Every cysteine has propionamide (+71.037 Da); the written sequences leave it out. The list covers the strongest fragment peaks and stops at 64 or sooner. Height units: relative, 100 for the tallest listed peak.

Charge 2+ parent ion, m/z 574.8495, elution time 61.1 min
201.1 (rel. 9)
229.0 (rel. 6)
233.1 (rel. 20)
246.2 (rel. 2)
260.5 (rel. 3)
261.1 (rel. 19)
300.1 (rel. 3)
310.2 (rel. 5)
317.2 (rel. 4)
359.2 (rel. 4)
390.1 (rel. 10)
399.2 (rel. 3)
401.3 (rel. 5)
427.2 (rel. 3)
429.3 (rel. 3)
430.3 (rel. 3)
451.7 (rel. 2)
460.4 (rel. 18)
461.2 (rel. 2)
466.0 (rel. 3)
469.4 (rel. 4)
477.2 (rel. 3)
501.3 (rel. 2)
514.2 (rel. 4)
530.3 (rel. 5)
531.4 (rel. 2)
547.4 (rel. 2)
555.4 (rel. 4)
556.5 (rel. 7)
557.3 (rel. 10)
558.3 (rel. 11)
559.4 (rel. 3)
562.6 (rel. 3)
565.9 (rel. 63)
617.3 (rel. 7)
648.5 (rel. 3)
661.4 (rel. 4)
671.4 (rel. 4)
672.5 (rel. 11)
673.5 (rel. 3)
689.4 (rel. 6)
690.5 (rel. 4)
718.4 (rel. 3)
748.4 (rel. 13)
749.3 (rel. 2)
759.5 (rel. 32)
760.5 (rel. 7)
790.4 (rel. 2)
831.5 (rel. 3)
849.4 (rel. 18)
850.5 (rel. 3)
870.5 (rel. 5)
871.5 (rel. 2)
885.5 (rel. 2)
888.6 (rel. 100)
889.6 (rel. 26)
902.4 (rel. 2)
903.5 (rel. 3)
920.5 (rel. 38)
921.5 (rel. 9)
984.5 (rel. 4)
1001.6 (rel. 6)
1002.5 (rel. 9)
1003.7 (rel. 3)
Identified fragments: [(246.2, "y2 +VK"), (359.2, "y3 +I"), (460.4, "y4 +T"), (672.5, "y6 +VI"), (759.5, "y7 +S"), (888.6, "y8 +E"), (1001.6, "y9 +L"), (501.3, "y9 2+"), (261.1, "b2 +FL"), (390.1, "b3 +E"), (477.2, "b4 +S"), (689.4, "b6 +VI"), (790.4, "b7 +T"), (903.5, "b8 +I"), (1002.5, "b9 +V"), (555.4, "y5-H2O"), (870.5, "y8-H2O"), (558.3, "b5-H2O"), (671.4, "b6-H2O"), (885.5, "b8-H2O"), (233.1, "a2"), (661.4, "a6"), (565.9, "parent-H2O 2+"), (461.2, "y4 isotope"), (559.4, "b5-H2O isotope"), (673.5, "y6 isotope"), (760.5, "y7 isotope"), (889.6, "y8 isotope"), (1003.7, "b9 isotope")]
Leading candidate: FLESVITIVK
Confidence in the match: 0.99
Alternatives: none
Modified residues: none
Chemical formula: C55H93N11O15
Calculated mass: 1147.6853 Da
Explained intensity: 66%
Measured neutral mass: 1147.684 Da

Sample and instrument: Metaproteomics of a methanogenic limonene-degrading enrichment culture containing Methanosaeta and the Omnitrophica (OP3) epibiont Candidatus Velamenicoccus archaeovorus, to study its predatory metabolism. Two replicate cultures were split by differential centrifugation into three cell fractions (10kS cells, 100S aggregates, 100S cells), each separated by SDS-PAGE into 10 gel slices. Recorded for this sample: run type: fraction series; organism: Methanosaeta and Candidatus Velamenicoccus archaeovorus (enrichment culture); material: cells; medium: methanogenic medium with limonene as carbon source; extract: 10 000 S pellet (10kS cells); fraction: gel slice 02. Proteolysis was carried out with trypsin. MS2 spectra: CID, acquired on LTQ Orbitrap Velos. The fragment scans are low resolution (about ±0.5 m/z).